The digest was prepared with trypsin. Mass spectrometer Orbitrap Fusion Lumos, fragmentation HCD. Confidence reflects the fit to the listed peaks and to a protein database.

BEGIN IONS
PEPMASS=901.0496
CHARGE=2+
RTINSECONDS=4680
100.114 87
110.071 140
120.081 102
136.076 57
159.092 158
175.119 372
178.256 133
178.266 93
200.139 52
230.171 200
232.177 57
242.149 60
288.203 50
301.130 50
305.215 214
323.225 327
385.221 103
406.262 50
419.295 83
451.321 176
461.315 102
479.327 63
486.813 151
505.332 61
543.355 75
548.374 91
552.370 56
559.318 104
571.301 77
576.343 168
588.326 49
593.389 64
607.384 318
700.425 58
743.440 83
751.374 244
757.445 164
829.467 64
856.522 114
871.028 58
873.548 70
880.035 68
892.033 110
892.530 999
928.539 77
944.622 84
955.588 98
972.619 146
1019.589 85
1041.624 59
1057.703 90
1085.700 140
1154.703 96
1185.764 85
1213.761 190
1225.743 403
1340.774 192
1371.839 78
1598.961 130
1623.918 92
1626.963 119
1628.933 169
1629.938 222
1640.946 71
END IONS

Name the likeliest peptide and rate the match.
(tmtpro)-RDALLVIQWNIR, probability 90%

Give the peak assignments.
175.119: y1, 288.203: y2, 588.326: y4, 829.467: y6, 928.539: y7, 1041.624: y8, 1154.703: y9, 1225.743: y10, 1340.774: y11, 461.315: b1, 576.343: b2, 873.548: b5, 972.619: b6, 486.813: b6 2+, 1085.700: b7, 543.355: b7 2+, 1213.761: b8, 607.384: b8 2+, 700.425: b9 2+, 757.445: b10 2+, 1626.963: b11, 385.221: y3-NH3, 571.301: y4-NH3, 559.318: b2-NH3, 743.440: b4-NH3, 856.522: b5-NH3, 955.588: b6-NH3, 944.622: a6, 1057.703: a7, 1185.764: a8, 892.033: precursor-H2O 2+, 892.530: precursor-NH3 2+, 242.149: int(IQ), 301.130: int(WN), 159.092: immonium W, 305.215: whole tag

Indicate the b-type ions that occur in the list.
b1, b2, b5, b6, b7, b8, b9, b10 and b11.

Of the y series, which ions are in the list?
y1, y2, y4, y6, y7, y8, y9, y10 and y11.